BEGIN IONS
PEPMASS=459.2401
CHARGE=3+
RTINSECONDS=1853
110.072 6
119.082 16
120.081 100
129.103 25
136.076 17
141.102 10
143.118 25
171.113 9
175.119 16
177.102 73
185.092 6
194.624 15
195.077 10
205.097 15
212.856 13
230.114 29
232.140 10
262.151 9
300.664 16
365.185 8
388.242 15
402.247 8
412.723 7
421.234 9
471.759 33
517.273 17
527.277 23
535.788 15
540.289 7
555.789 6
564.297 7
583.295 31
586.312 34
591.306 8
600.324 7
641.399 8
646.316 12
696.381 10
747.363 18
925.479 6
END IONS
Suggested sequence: GFTQTQLPDRGR
Probability: 0.99
Modified residues: none | Molecular formula: C58H94N20O19 | Theoretical neutral mass: 1374.7004 Da | Explained intensity: 65% | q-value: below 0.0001 | Species: Dreissena polymorpha | Order not shown by the fragments: G1-F2, Q6-L7, P8-D9
Marked peaks: 120.081 F immonium, 175.119 y1, 177.102 a2, 194.624 y3++, 205.097 b2, 230.114 internal TQ, 232.140 y2, 300.664 y5++, 388.242 y3, 412.723 y7-NH3++, 421.234 y7++, 471.759 y8++, 527.277 y9-NH3++, 535.788 y9++, 583.295 y5-NH3, 586.312 y10++, 600.324 y5, 696.381 y6-NH3, 925.479 y8-NH3

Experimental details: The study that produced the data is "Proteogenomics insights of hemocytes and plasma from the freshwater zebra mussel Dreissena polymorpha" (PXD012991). The specimen is from Dreissena polymorpha. Peptides were generated by digestion with trypsin. What were the spectra measured on? Q Exactive.